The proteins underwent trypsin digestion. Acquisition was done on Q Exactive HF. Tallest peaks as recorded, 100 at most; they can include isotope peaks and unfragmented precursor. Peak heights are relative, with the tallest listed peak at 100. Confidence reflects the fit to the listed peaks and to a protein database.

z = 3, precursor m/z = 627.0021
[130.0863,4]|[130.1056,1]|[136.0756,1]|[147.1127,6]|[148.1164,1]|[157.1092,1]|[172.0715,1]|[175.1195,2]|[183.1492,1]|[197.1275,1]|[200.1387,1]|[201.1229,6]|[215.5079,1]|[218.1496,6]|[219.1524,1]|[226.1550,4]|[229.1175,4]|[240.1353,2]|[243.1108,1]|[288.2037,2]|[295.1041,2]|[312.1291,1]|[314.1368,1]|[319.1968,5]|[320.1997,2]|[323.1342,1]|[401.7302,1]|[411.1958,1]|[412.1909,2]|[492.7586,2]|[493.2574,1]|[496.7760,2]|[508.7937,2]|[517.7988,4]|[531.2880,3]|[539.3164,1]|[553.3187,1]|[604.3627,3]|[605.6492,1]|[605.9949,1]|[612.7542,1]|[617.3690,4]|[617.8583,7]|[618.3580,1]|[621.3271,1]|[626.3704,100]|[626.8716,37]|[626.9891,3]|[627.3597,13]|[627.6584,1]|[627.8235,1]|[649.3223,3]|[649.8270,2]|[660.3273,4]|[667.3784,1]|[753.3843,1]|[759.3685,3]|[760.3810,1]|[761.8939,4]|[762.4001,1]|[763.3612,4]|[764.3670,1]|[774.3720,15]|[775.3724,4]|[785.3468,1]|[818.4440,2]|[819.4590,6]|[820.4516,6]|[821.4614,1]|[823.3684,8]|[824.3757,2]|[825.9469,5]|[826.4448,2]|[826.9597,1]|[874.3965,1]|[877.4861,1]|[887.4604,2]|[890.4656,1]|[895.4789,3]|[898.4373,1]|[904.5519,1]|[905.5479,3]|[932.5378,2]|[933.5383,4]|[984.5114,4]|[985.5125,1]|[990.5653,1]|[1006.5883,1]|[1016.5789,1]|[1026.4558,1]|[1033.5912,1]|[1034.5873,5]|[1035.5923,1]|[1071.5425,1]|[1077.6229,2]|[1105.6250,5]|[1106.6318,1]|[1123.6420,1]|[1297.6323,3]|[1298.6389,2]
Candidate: VEKPKPESPINENEIR
P(correct): 0.99
Could also be: -
Mods: none | Precursor mass error: -0.1 ppm | Matched intensity: 24% | Bonds covered: 12 of 15 | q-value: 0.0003 | Order not shown by the fragments: P4-K5, P6-E7, N13-E14
Annotated peaks:
157.11	y1-H2O
175.12	y1
201.12	a2
229.12	b2
288.20	y2
314.14	internal-PES
492.76	y8^2
493.26	y8^2 M+1
496.78	b9^2
531.29	y4
553.32	b10^2
621.33	p-NH3^3
649.32	y11^2
649.83	y11^2 M+1
660.33	y5
753.38	y13-NH3^2
761.89	y13^2
762.40	y13^2 M+1
774.37	y6
775.37	y6 M+1
825.95	y14^2
826.44	y14^2 M+1
877.49	b8-H2O
887.46	y7
890.47	y15^2
895.48	b8
984.51	y8
985.51	y8 M+1
1071.54	y9
1077.62	a10
1105.63	b10
1106.63	b10 M+1
1297.63	y11
1298.64	y11 M+1